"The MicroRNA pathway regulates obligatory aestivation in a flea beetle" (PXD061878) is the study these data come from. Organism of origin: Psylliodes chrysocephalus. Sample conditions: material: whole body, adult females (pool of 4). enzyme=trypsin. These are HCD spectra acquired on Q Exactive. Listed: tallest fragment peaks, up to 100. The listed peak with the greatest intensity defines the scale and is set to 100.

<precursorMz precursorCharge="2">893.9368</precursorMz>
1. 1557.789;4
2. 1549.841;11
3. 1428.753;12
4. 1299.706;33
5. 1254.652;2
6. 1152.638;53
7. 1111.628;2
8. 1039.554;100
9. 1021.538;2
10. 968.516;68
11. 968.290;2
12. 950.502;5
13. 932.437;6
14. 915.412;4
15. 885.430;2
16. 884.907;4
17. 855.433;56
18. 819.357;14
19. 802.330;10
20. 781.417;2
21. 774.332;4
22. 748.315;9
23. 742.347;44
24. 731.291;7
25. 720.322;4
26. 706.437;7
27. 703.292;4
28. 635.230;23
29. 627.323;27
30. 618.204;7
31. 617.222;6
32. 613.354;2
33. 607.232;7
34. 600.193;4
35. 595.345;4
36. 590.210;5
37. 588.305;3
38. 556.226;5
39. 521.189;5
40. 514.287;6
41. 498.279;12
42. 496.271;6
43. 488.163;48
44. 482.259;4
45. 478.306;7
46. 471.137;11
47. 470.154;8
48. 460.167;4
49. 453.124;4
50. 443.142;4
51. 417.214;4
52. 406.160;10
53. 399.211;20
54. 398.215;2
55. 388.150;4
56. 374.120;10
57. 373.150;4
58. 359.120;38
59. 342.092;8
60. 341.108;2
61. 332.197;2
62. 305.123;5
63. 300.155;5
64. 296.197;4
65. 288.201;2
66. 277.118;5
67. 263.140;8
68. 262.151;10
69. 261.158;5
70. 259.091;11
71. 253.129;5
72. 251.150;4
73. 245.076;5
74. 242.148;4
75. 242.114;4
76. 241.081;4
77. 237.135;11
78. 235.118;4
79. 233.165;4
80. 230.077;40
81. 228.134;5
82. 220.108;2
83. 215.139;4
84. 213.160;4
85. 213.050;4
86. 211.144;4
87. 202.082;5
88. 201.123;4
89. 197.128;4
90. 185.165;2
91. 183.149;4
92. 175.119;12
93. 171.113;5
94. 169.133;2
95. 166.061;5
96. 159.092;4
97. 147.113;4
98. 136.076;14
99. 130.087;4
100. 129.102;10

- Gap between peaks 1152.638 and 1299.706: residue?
  Observed difference: 147.068. Matching residue: phenylalanine (F). Residue mass: 147.068.

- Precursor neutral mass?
  Multiplying (m/z − 1.00728) by 2 gives a neutral mass of 1785.859 Da.

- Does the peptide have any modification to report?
  No reportable modification.

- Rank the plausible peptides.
  * NDEEFLALIDEVHSR	99%

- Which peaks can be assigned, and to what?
  * 175.119 = y1
* 202.082 = a2
* 213.050 = b2-NH3
* 230.077 = b2
* 233.165 = FL-CO internal
* 237.135 = VH internal
* 241.081 = EE-H2O internal
* 245.076 = DE internal
* 259.091 = EE internal
* 261.158 = FL internal
* 262.151 = y2
* 277.118 = EF internal
* 332.197 = FLA internal
* 341.108 = b3-H2O
* 342.092 = b3-NH3
* 359.120 = b3
* 374.120 = DEE internal
* 388.150 = EEF-H2O internal
* 399.211 = y3
* 406.160 = EEF internal
* 460.167 = a4
* 470.154 = b4-H2O
* 471.137 = b4-NH3
* 488.163 = b4
* 498.279 = y4
* 521.189 = DEEF internal
* 607.232 = a5
* 617.222 = b5-H2O
* 618.204 = b5-NH3
* 627.323 = y5
* 635.230 = b5
* 720.322 = a6
* 731.291 = b6-NH3
* 742.347 = y6
* 748.315 = b6
* 802.330 = b7-NH3
* 819.357 = b7
* 855.433 = y7
* 915.412 = b8-NH3
* 932.437 = b8
* 950.502 = y8-H2O
* 968.516 = y8
* 1021.538 = y9-H2O
* 1039.554 = y9
* 1152.638 = y10
* 1299.706 = y11
* 1428.753 = y12
* 1557.789 = y13

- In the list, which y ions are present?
  y1, y2, y3, y4, y5, y6, y7, y8, y9, y10, y11, y12 and y13.

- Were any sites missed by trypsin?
  Missed sites: 0.

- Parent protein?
  Fatty acid synthase (PSYICH_LOCUS15116, A0A9P0DBQ1), residues 461 to 475.